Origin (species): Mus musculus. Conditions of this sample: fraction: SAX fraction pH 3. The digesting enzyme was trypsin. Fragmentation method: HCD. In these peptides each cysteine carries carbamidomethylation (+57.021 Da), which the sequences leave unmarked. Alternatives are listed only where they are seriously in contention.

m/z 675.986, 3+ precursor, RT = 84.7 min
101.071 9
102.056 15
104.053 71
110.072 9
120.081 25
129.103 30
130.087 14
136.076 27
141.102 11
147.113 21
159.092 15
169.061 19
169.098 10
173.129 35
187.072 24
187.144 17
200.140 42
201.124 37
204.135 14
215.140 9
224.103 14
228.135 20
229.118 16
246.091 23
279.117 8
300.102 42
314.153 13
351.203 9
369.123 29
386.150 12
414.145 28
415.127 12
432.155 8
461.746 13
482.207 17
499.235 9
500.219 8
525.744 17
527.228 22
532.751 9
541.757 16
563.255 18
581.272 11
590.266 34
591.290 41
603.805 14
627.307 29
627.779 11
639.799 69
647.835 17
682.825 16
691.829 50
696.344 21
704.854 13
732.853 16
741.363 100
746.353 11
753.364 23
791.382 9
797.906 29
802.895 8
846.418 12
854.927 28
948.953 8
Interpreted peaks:
147.113  y1 +K
204.135  y2 +G
461.746  y8^2
627.307  y11^2 +AME
691.829  y12^2 +E
741.363  y13^2 +V
797.906  y14^2 +I
854.927  y15^2 +N
948.953  y17^2 +GM
187.072  b2 +EG
432.155  b4 +MN
129.103  y1-H2O
130.087  y1-NH3
682.825  y12-H2O^2
732.853  y13-NH3^2
846.418  y15-NH3^2
169.061  b2-H2O
300.102  b3-H2O
414.145  b4-H2O
415.127  b4-NH3
527.228  b5-H2O
102.056  a1
200.140  int. NI-CO
201.124  int. VE-CO
228.135  int. NI
229.118  int. VE
246.091  int. MN
104.053  imm. M
120.081  imm. F
Possible peptides:
1. EGMNIVEAMERFGSRN[Deamidated]GK (95%)
Elemental formula: C83H136N26O29S2
Theoretical neutral mass: 2024.9408 Da
Matched intensity: 57%
Cleavages seen: 10 of 17
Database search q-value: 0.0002
Source protein: Peptidyl-prolyl cis-trans isomerase A (Ppia, P17742)
Protein positions: 134-151
Organism: Mus musculus
Measured neutral mass: 2024.936 Da
Order taken from the database: A8-E10, R11-N16